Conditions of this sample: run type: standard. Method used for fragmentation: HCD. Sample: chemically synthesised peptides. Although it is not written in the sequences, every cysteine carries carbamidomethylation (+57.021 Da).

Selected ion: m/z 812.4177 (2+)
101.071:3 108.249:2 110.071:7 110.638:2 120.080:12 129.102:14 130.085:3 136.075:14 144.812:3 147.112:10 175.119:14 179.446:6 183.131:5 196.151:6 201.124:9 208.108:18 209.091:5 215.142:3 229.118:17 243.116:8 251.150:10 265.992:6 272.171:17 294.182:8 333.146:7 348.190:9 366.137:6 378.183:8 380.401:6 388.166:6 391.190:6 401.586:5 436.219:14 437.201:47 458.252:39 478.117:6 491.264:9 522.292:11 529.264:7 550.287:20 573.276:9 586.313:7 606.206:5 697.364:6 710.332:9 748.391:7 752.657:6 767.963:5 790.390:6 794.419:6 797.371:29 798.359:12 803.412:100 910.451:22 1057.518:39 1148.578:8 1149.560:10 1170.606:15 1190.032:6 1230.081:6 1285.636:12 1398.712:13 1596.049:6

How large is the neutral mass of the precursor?
The expression (m/z − 1.00728) × 2 evaluates to 1622.821 Da.

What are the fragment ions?
175.12 = y1, 272.17 = y2, 458.25 = y3, 573.28 = y4, 710.33 = y5, 797.37 = y6, 910.45 = y7, 1057.52 = y8, 529.26 = y8^2, 1170.61 = y9, 1285.64 = y10, 1398.71 = y11, 748.39 = y12^2, 208.11 = b2-H2O, 209.09 = b2-NH3, 436.22 = b4-H2O, 437.20 = b4-NH3, 550.29 = b5-NH3, 697.36 = b6-NH3, 1148.58 = b10-H2O, 1149.56 = b10-NH3, 101.07 = a1, 803.41 = prec-H2O^2, 201.12 = internal LS, 229.12 = internal ID, 348.19 = internal FLS, 110.07 = imm. H, 120.08 = imm. F

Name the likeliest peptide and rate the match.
{"QPIDIFLSHDWPR": 0.99}

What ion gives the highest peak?
The m/z 803.412 peak is prec-H2O^2, meaning the whole peptide after loss of water.

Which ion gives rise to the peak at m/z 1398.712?
It is y11 at m/z 1398.712: the last 11 residues (IDIFLSHDWPR), charge 1+.

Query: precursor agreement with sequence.
theoretical_mz=812.4175; error=+0.2 ppm.